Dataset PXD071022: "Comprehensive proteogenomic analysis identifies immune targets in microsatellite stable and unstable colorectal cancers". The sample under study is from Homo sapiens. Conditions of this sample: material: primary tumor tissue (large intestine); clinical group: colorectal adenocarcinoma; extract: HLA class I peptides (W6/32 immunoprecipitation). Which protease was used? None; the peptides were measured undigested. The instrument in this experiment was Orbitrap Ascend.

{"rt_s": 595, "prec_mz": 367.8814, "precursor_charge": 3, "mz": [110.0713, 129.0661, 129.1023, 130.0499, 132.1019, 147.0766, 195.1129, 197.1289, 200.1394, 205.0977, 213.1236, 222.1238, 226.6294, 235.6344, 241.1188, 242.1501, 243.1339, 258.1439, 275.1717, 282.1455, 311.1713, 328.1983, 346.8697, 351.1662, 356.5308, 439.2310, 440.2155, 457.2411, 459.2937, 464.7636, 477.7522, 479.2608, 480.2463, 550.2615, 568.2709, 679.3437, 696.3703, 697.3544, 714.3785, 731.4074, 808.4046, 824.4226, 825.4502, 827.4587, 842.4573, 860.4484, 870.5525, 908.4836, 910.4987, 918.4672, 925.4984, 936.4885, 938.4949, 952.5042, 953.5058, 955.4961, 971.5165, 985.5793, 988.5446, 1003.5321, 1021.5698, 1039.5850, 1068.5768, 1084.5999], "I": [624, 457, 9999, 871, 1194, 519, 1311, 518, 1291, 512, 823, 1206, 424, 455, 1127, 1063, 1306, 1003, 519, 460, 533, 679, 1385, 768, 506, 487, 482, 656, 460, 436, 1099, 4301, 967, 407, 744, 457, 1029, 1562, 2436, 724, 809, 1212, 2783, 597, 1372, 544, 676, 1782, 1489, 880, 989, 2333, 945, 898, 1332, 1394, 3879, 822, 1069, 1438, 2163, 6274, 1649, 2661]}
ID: KEKEQAKQL
Certainty: very high, 99%
Modified residues: none | Formula: C47H84N14O16 | Theoretical neutral mass: 1100.6190 Da | Error: +3.1 ppm | Explained intensity: 19%
Ions assigned: y1 132.1019, b2-NH3 241.1188, y2-H2O 242.1501, y2-NH3 243.1339, b2 258.1439, y4 459.2937, b6-H2O 696.3703, b6-NH3 697.3544, b6 714.3785, b7-NH3 825.4502, y7-NH3 827.4587, b8-NH3 953.5058